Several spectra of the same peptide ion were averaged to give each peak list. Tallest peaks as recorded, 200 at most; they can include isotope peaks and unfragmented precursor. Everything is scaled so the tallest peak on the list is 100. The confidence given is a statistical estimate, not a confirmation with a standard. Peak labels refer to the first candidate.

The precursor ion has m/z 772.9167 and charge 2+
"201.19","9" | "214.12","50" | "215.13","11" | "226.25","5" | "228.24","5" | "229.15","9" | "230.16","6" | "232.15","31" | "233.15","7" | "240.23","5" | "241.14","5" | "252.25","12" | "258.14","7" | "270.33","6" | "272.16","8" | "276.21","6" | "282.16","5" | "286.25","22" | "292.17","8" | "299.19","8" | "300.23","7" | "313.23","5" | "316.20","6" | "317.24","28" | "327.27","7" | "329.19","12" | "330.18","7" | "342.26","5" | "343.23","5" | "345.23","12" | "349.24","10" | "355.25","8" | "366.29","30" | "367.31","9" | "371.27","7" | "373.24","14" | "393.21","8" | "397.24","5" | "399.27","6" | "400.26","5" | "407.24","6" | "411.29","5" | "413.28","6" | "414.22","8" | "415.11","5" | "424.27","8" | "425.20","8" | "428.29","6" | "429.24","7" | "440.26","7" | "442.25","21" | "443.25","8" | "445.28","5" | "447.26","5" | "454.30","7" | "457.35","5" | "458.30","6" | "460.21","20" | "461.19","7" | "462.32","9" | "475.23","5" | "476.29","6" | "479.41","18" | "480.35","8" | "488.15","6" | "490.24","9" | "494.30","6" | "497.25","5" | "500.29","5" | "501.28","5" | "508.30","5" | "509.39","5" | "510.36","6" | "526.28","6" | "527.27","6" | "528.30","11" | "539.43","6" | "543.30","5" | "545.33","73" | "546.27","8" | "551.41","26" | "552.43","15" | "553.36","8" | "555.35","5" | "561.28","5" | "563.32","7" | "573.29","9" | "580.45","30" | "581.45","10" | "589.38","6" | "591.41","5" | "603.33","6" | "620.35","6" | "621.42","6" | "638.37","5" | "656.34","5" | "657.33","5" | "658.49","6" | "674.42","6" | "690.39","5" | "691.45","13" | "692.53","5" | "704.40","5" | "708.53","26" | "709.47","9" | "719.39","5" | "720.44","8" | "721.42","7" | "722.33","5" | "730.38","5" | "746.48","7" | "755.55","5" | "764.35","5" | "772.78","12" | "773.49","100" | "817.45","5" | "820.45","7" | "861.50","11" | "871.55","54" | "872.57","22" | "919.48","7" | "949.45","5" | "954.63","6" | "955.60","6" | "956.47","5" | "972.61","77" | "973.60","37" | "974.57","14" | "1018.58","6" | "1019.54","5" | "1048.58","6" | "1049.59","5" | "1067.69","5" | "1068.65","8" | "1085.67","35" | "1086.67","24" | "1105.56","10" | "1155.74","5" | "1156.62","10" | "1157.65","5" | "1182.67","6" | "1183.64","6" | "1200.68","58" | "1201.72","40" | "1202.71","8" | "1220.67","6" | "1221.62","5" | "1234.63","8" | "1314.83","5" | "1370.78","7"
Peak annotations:
479.41 → y4
580.45 → y5
708.53 → y6
871.55 → y7
972.61 → y8
1085.67 → y9
1200.68 → y10
1370.78 → y12
232.15 → b3
345.23 → b4
460.21 → b5
573.29 → b6
674.42 → b7
228.24 → y2-H2O
342.26 → y3-H2O
462.32 → y4-NH3
690.39 → y6-H2O
691.45 → y6-NH3
954.63 → y8-H2O
955.60 → y8-NH3
1067.69 → y9-H2O
1068.65 → y9-NH3
1182.67 → y10-H2O
214.12 → b3-H2O
327.27 → b4-H2O
442.25 → b5-H2O
555.35 → b6-H2O
656.34 → b7-H2O
1048.58 → b10-H2O
317.24 → a4
545.33 → a6
443.25 → b5-H2O M+1
461.19 → b5 M+1
480.35 → y4 M+1
581.45 → y5 M+1
692.53 → y6-NH3 M+1
709.47 → y6 M+1
872.57 → y7 M+1
973.60 → y8 M+1
1086.67 → y9 M+1
1201.72 → y10 M+1
Best hit: SSGLDLTYQTL(+6.02)NVK
Estimated confidence: 99%
PTMs: a heavy SILAC label on L11
Formula: C61[13C]6H111N17O24
Monoisotopic mass: 1543.8189 Da
Matched intensity: 48%
Bonds covered: 9 of 13
From protein: Cyclic di-GMP-binding protein (bcsB, P37652)
Position in protein: 197-210
Protein's organism: Escherichia coli
Stretches of unproven order: L11-K14

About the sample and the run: The sample was obtained from Escherichia coli. Ions fragmented via HCD. Fragment tolerance: 0.5 m/z.